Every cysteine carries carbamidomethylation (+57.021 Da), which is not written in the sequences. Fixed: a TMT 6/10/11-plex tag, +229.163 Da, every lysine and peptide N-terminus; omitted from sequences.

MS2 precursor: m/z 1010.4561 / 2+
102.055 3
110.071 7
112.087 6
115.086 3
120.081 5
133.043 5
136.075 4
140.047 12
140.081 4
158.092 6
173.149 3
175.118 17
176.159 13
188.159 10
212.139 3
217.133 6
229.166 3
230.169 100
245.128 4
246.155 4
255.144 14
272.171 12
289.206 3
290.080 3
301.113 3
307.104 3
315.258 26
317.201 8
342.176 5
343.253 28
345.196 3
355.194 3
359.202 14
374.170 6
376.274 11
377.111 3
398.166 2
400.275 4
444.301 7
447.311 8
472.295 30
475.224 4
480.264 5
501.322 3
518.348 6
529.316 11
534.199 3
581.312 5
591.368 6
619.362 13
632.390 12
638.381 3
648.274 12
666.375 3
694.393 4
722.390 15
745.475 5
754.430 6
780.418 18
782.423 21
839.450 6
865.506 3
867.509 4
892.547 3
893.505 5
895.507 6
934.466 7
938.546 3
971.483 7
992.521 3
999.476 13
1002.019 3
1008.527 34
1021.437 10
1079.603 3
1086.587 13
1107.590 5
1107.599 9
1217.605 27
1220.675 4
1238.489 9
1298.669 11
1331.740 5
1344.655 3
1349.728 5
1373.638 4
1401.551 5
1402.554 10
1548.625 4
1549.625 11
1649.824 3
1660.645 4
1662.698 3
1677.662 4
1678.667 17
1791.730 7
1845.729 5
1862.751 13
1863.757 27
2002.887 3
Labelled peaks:
175.118 y1 +R
272.171 y2 +P
359.202 y3 +S
648.274 y5 +CE
1021.437 y8 +PFE
1238.489 y10 +GC
1401.551 y11 +Y
1548.625 y12 +F
1677.662 y13 +E
343.253 b1 +I
472.295 b2 +E
619.362 b3 +F
782.423 b4 +Y
839.450 b5 +G
999.476 b6 +C
158.092 y1-NH3
255.144 y2-NH3
342.176 y3-NH3
1660.645 y13-NH3
315.258 a1
444.301 a2
591.368 a3
754.430 a4
971.483 a6
374.170 internal PFE
377.111 internal CES
534.199 internal CPFE
102.055 immonium E
112.087 immonium R-NH3
120.081 immonium F
133.043 immonium C(cam)
136.075 immonium Y
230.169 whole tag
Possible identities:
1. IEFYGCPFECESPR (0.99)
Molecular formula: C87[13C]4H131N20[15N]O27S2 | Precursor mass error: -4.6 ppm | Explained intensity: 46% | Backbone bonds with an ion: 10 of 13 | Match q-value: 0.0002 | Protein match: Macrophage mannose receptor 1-like (NEMVEDRAFT_v1g238062, A7RGE1) | Taxon: Nematostella vectensis | Measured neutral mass: 2018.898 Da | Stretches of unproven order: P7-E9, C10-E11

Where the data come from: The biological material was derived from Nematostella vectensis. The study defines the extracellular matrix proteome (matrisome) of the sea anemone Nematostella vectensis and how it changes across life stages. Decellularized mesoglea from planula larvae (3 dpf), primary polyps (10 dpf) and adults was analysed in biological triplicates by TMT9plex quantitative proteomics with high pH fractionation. Sample conditions: material: decellularized mesoglea (extracellular matrix). The sample was digested using trypsin. Source instrument: Q Exactive.